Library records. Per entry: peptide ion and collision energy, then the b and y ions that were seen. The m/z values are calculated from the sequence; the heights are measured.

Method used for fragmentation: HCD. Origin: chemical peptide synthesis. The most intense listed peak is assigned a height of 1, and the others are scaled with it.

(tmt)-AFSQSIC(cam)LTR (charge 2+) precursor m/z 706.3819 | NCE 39
175.119 0.990 = y1;
276.167 0.170 = y2;
301.207 0.760 = b1;
389.251 0.130 = y3;
448.276 0.470 = b2;
535.308 0.440 = b3;
549.281 0.150 = y4;
662.365 0.140 = y5;
663.366 0.710 = b4;
749.397 0.200 = y6;
750.398 1.000 = b5;
863.482 0.190 = b6;
877.456 0.080 = y7;
964.488 0.190 = y8;
1023.513 0.110 = b7;
1111.556 0.170 = y9;
1237.645 0.100 = b9

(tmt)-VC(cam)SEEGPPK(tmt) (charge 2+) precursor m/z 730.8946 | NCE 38
329.239 0.700 = b1;
376.276 0.600 = y1;
473.328 0.330 = y2;
489.269 0.320 = b2;
570.381 0.840 = y3;
576.301 0.170 = b3;
627.403 1.000 = y4;
705.344 0.480 = b4;
756.445 0.260 = y5;
834.386 0.750 = b5;
885.488 0.130 = y6;
891.408 0.750 = b6;
972.520 0.190 = y7;
988.461 0.110 = b7;
1132.551 0.340 = y8

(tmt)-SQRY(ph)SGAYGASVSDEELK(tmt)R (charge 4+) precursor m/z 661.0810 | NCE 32
175.119 0.190 = y1;
301.185 0.090 = b3^2;
317.202 0.030 = b1;
323.234 0.080 = y3^2;
387.755 0.180 = y4^2;
422.699 0.060 = b4^2;
452.277 1.000 = y5^2;
466.215 0.060 = b5^2;
494.726 0.090 = b6^2;
530.245 0.140 = b7^2;
553.306 0.080 = y7^2;
602.840 0.050 = y8^2;
611.776 0.170 = b8^2;
640.287 0.120 = b9^2;
646.356 0.230 = y9^2;
675.806 0.150 = b10^2;
681.875 0.110 = y10^2;
719.322 0.110 = b11^2;
791.917 0.170 = y12^2;
823.068 0.160 = b18^3;
827.436 0.050 = y13^2;
855.947 0.050 = y14^2;
869.885 0.480 = b14^2;
899.463 0.050 = y15^2;
934.407 0.060 = b15^2;
998.928 0.060 = b16^2

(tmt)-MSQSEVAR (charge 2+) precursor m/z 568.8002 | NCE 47
175.119 1.000 = y1;
246.156 0.100 = y2;
345.224 0.200 = y3;
361.211 0.180 = b1;
448.243 0.150 = b2;
474.267 0.060 = y4;
561.299 0.070 = y5;
576.301 0.250 = b3;
663.333 0.300 = b4;
776.390 0.110 = y7;
792.376 0.430 = b5;
891.444 0.080 = b6

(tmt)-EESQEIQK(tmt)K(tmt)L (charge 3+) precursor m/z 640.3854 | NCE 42
132.102 0.020 = y1;
359.213 0.870 = b1;
423.812 0.140 = y3^2;
487.842 0.250 = y4^2;
488.255 0.760 = b2;
489.360 0.560 = y2;
544.384 0.310 = y5^2;
575.287 0.350 = b3;
608.905 0.120 = y6^2;
672.934 0.070 = y7^2;
703.346 0.490 = b4;
715.898 0.240 = b8^2;
716.450 0.250 = y8^2;
780.972 0.190 = y9^2;
832.389 1.000 = b5;
945.473 0.340 = b6;
974.676 0.170 = y4;
1073.531 0.260 = b7;
1087.760 0.060 = y5;
1216.803 0.050 = y6

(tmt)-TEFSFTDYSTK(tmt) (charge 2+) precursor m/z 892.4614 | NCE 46
331.218 0.560 = b1;
376.276 0.290 = y1;
460.260 1.000 = b2;
477.323 0.160 = y2;
564.355 0.140 = y3;
607.329 0.340 = b3;
694.361 0.290 = b4;
727.419 0.130 = y4;
841.429 0.060 = b5;
842.446 0.050 = y5;
942.477 0.020 = b6;
943.493 0.030 = y6;
1057.504 0.150 = b7;
1090.562 0.010 = y7

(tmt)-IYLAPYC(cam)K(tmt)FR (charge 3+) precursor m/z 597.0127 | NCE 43
175.119 0.490 = y1;
322.187 0.070 = y2;
340.226 0.030 = y3^2;
343.254 0.830 = b1;
420.242 0.040 = y4^2;
501.773 0.030 = y5^2;
506.318 1.000 = b2;
550.300 0.290 = y6^2;
585.818 0.170 = y7^2;
619.402 0.830 = b3;
642.360 0.140 = y8^2;
679.445 0.040 = y3;
690.439 0.650 = b4;
723.892 0.230 = y9^2;
734.425 0.030 = b8^2;
839.476 0.050 = y4;
950.555 0.030 = b6;
1002.539 0.060 = y5;
1099.592 0.370 = y6;
1110.586 0.030 = b7;
1170.629 0.190 = y7;
1283.713 0.070 = y8;
1446.776 0.040 = y9

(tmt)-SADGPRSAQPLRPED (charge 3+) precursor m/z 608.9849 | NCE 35
360.140 0.121 = y3;
407.224 0.061 = b6^2;
503.266 0.697 = b3;
550.288 0.151 = b9^2;
560.288 0.061 = b4;
655.357 0.030 = b11^2;
661.844 1.000 = y12^2;
726.378 0.151 = y6;
925.474 0.030 = y8;
1012.506 0.061 = y9

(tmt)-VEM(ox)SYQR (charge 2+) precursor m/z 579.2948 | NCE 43
175.119 1.000 = y1;
303.178 0.100 = y2;
329.239 0.550 = b1;
458.281 0.560 = b2;
466.241 0.360 = y3;
553.273 0.290 = y4;
605.317 0.100 = b3;
692.349 0.170 = b4;
700.308 0.020 = y5;
829.351 0.020 = y6;
855.412 0.040 = b5;
983.471 0.010 = b6

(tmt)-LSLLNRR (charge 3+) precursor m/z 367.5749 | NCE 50
166.114 0.020 = y2^2;
175.119 1.000 = y1;
343.254 0.780 = b1;
379.735 0.010 = y6^2;
430.286 0.490 = b2;
445.263 0.010 = y3;
543.370 0.020 = b3

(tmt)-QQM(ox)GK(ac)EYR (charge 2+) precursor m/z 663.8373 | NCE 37
175.119 0.450 = y1;
338.182 1.000 = y2;
358.229 0.550 = b1;
430.729 0.020 = b5^2;
467.225 0.040 = y3;
486.287 0.270 = b2;
633.323 0.060 = b3;
637.330 0.030 = y4;
690.344 0.050 = b4;
694.352 0.230 = y5;
841.387 0.020 = y6;
860.450 0.070 = b5;
969.446 0.020 = y7;
989.492 0.110 = b6;
1152.556 0.030 = b7